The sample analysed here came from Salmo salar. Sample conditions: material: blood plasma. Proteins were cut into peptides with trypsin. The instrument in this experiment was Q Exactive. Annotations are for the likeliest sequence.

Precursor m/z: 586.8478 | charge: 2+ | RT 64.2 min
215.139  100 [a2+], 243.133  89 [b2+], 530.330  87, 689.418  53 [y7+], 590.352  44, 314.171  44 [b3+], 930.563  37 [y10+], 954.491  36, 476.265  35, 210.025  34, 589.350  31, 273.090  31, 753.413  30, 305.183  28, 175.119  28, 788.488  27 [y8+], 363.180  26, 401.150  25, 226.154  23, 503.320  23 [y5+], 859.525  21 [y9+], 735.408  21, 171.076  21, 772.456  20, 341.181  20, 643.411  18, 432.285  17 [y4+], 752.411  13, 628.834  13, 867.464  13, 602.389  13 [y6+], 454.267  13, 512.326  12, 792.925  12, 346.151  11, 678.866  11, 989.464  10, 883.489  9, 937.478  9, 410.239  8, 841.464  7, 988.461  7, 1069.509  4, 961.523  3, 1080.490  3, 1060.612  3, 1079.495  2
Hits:
  LEAAVSVATIAK 99%
Mods: none
Formula: C52H93N13O17
Calculated monoisotopic mass: 1171.6812 Da
Cleavages seen: 7 of 11
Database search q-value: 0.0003
Order not shown by the fragments: L1-E2, T9-K12
Further peaks fit a co-eluting peptide: TDSNYLIMGR, charge 2, m/z 585.29; its peaks: y1+ 175.12, y3+ 363.18, y4+ 476.27, y5+ 589.35, y6+ 752.41